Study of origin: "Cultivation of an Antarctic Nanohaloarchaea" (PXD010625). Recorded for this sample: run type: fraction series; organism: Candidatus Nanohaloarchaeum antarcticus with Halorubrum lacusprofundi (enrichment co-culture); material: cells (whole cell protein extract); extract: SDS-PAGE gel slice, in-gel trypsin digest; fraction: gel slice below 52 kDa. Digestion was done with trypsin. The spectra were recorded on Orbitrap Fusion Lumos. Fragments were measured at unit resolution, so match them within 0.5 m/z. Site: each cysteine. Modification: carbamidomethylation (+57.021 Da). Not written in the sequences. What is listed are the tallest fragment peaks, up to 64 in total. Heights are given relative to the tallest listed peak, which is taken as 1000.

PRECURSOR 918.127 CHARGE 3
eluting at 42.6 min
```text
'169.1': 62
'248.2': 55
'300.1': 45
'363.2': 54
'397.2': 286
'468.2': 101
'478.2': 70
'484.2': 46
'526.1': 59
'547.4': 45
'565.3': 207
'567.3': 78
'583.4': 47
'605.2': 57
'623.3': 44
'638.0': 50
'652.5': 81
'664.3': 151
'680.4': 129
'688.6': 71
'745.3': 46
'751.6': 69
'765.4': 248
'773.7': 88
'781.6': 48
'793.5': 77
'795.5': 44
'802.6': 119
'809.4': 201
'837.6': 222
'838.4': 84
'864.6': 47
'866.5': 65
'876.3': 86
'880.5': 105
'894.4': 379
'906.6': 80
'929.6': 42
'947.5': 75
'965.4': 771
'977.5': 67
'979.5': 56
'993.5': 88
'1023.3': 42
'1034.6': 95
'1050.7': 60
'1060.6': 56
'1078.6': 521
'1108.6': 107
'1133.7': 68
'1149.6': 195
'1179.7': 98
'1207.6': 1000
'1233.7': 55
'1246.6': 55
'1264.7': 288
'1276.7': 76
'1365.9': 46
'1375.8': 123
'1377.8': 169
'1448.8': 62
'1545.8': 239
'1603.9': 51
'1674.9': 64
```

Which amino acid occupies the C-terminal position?
Residue: lysine (K).

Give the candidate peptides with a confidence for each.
{"VDLAPHGFQLEPALDALAETVSDDTK": 0.99}

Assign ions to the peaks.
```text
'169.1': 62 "?"
'248.2': 55 "y2"
'300.1': 45 "?"
'363.2': 54 "y3"
'397.2': 286 "?"
'468.2': 101 "?"
'478.2': 70 "y4"
'484.2': 46 "?"
'526.1': 59 "?"
'547.4': 45 "?"
'565.3': 207 "y5"
'567.3': 78 "?"
'583.4': 47 "?"
'605.2': 57 "?"
'623.3': 44 "?"
'638.0': 50 "?"
'652.5': 81 "?"
'664.3': 151 "y6"
'680.4': 129 "?"
'688.6': 71 "b13^2"
'745.3': 46 "?"
'751.6': 69 "?"
'765.4': 248 "y7"
'773.7': 88 "y15^2"
'781.6': 48 "?"
'793.5': 77 "b15-18^2"
'795.5': 44 "?"
'802.6': 119 "b15^2"
'809.4': 201 "y23^3"
'837.6': 222 "?"
'838.4': 84 "?"
'864.6': 47 "?"
'866.5': 65 "?"
'876.3': 86 "?"
'880.5': 105 "?"
'894.4': 379 "y8"
'906.6': 80 "?"
'929.6': 42 "?"
'947.5': 75 "?"
'965.4': 771 "y9 or b9"
'977.5': 67 "?"
'979.5': 56 "?"
'993.5': 88 "?"
'1023.3': 42 "?"
'1034.6': 95 "?"
'1050.7': 60 "a10"
'1060.6': 56 "?"
'1078.6': 521 "y10 or b10"
'1108.6': 107 "?"
'1133.7': 68 "?"
'1149.6': 195 "y11"
'1179.7': 98 "a11"
'1207.6': 1000 "b11"
'1233.7': 55 "?"
'1246.6': 55 "y12-18"
'1264.7': 288 "y12"
'1276.7': 76 "a12"
'1365.9': 46 "?"
'1375.8': 123 "b13"
'1377.8': 169 "y13"
'1448.8': 62 "y14"
'1545.8': 239 "y15"
'1603.9': 51 "b15"
'1674.9': 64 "?"
```

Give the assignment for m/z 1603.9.
The peak at m/z 1603.9 is the ion b15, which here means the first 15 residues (VDLAPHGFQLEPALD), charge 1+.

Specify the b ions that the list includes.
b11, b13 and b15.